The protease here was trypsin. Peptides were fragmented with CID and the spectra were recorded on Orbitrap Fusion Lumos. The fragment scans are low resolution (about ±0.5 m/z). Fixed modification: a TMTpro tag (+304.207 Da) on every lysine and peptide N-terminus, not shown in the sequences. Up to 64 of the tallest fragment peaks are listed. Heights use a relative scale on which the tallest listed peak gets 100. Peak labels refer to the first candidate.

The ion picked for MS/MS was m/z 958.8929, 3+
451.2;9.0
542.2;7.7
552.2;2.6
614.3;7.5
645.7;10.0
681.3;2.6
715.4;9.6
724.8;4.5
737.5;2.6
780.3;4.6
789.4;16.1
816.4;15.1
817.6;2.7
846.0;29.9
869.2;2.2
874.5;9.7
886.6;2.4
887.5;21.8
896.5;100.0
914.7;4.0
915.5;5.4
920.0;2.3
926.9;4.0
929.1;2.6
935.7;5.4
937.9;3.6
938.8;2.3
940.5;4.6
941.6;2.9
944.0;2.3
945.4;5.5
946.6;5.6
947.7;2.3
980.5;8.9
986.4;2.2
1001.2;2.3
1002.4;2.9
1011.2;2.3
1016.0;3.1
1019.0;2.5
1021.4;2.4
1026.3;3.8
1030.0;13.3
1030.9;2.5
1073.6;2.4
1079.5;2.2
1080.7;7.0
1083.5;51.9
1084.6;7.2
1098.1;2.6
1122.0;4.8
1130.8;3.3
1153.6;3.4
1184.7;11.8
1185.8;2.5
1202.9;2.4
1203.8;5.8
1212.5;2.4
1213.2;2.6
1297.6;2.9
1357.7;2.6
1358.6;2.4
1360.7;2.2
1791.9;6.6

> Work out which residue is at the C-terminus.
Residue: lysine (K).

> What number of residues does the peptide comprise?
The peptide is 18 residues long.

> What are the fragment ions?
451.2 y1
542.2 y7(2+)
614.3 y2
645.7 b6(2+)
681.3 b7(2+)
715.4 y3
737.5 b1
780.3 b9-18(2+)
789.4 b9(2+)
816.4 y4
846.0 b10(2+)
887.5 b11-18(2+)
896.5 b11(2+)
915.5 y5
980.5 b13(2+)
986.4 y6
1030.0 b14(2+)
1080.7 b15(2+)
1083.5 y7
1084.6 y7 iso1
1122.0 b16-18(2+)
1184.7 y8
1185.8 y8 iso1
1297.6 y9
1791.9 b11

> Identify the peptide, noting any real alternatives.
KPEVIDASELTPAVTTYK
Match probability: 99%